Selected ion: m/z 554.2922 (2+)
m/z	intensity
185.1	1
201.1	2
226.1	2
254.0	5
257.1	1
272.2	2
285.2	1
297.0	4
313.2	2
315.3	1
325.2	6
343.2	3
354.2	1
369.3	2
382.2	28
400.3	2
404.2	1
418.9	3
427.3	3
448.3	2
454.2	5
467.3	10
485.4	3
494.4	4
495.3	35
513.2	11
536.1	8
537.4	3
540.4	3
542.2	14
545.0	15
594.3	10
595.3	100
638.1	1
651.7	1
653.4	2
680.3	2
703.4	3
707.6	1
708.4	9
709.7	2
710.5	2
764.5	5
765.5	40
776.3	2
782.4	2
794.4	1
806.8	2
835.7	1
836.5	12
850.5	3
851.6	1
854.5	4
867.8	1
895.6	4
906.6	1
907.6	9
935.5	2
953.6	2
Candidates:
1) EAAAGLPEDVK[Label:13C(6)15N(2)], probability 99%
Elemental formula: C41[13C]6H78N10[15N]2O18; Calculated mass: 1106.5699 Da; Mass error: -0.1 ppm; Bonds covered: 7 of 10; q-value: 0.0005; Protein: Uncharacterized protein (NWMN_1746, A0A0H3KHB9); Neutral mass: 1106.570 Da; Residues the ladder does not order: E1-A2, P7-E8, V10-K11
Labelled peaks: y3 (369.3), y5 (595.3), y6 (708.4), y7 (765.5), y8 (836.5), y8^2 (418.9), y9 (907.6), y9^2 (454.2), b2 (201.1), b3 (272.2), b4 (343.2), b6 (513.2), b9 (854.5), b3-H2O (254.0), b4-H2O (325.2), b5-H2O (382.2), b6-H2O (495.3), b10-H2O (935.5), a6 (485.4)

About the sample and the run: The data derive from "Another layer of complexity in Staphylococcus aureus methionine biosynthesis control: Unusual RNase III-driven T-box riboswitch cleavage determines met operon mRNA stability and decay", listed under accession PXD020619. The sample was obtained from Staphylococcus aureus subsp. aureus str. Newman. Conditions of this sample: strain: Newman; material: cells; medium: chemically defined medium without methionine; treatment: methionine addition after methionine deprivation; dose: 10 mM methionine. Proteins were proteolysed with trypsin. MS2 resolution: low (0.5 m/z tolerance).